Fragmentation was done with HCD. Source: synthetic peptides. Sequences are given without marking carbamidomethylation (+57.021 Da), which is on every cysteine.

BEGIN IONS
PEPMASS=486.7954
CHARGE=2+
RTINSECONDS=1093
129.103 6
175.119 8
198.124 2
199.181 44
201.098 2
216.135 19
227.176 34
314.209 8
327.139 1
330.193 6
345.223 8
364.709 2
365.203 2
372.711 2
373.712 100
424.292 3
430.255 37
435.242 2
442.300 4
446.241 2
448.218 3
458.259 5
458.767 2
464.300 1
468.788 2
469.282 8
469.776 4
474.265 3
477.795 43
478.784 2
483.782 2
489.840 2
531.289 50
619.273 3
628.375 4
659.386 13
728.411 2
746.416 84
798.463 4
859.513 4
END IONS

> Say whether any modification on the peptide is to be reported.
The answer is no.

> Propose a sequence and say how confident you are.
LLSKGEGIR
Probability: 99%

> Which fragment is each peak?
373.712 y7(2+), 746.416 y7, 531.289 y5, 199.181 a2, 477.795 precursor-H2O(2+), 430.255 y8(2+), 227.176 b2, 216.135 internal-SK, 659.386 y6, 345.223 y3, 175.119 y1, 314.209 b3, 330.193 y6(2+), 628.375 b6, 442.300 b4, 859.513 y8, 798.463 b8, 474.265 y4, 424.292 b4-H2O, 364.709 y7-H2O(2+), 728.411 y7-H2O, 198.124 internal-SK-H2O, 365.203 y7-NH3(2+)

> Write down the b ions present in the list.
b2, b3, b4, b6 and b8.

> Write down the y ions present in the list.
y1, y3, y4, y5, y6, y7 and y8.

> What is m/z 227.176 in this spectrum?
m/z 227.176: b2, the first 2 residues (LL), charge 1+.